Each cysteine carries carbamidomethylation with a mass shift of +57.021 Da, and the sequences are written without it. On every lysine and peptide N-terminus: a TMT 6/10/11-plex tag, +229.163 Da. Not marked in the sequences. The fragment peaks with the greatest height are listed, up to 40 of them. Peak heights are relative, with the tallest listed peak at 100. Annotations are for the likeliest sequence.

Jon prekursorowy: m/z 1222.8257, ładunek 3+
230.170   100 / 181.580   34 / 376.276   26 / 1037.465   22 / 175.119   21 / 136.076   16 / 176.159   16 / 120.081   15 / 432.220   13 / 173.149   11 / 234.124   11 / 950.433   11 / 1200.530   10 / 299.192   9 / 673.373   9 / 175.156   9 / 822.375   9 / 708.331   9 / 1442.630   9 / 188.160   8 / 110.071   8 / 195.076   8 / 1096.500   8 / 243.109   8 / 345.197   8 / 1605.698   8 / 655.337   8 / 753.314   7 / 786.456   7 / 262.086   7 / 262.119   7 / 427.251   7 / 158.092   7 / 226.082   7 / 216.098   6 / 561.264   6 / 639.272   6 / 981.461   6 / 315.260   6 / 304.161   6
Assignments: 175.119 [y1 +R], 304.161 [y2 +E], 432.220 [y3 +Q], 561.264 [y4 +E], 708.331 [y5 +F], 822.375 [y6 +N], 950.433 [y8 +GA], 1037.465 [y9 +S], 1200.530 [y10 +Y], 1442.630 [y12 +NQ], 1605.698 [y13 +Y], 639.272 [b3 +S(ph)QN], 753.314 [b4 +N], 158.092 [y1-NH3], 427.251 [b2-H3PO4], 655.337 [b4-H3PO4], 216.098 [internal ASG], 243.109 [internal GAN], 120.081 [immonium F], 136.076 [immonium Y], 230.170 [intact tag]
Shortlist:
1) S(ph)QNNASGENFS(ph)QM(ox)NFYNQYSGANFEQER 0.50
2) S(ph)QNNAS(ph)GENFSQM(ox)NFYNQYSGANFEQER 0.45
Positional isomers that this scan does not fully resolve.
Protein: Inner membrane complex protein 1c, putative (PF3D7_1003600, Q8IK01)
Position in protein: 220-247
Species: Plasmodium falciparum

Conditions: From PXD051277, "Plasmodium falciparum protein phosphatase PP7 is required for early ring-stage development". The specimen is from Plasmodium falciparum 3D7. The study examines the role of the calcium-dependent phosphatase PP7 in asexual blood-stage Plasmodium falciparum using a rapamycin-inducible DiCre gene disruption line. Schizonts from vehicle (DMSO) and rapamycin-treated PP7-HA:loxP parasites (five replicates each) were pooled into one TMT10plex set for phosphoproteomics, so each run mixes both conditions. The sample: strain: 3D7 DiCre PP7-HA:loxP; material: schizonts (saponin-lysed parasite pellet); medium: RPMI 1640 with Albumax II in human erythrocytes; extract: SMOAC phosphopeptide enrichment, basic reversed-phase fractionation; tmt channels: vehicle (DMSO) vs rapamycin-induced PP7 disruption, 5 each; fraction: fraction 4. Digestion protease: trypsin. Fragment spectra were generated by HCD and measured on Orbitrap Eclipse.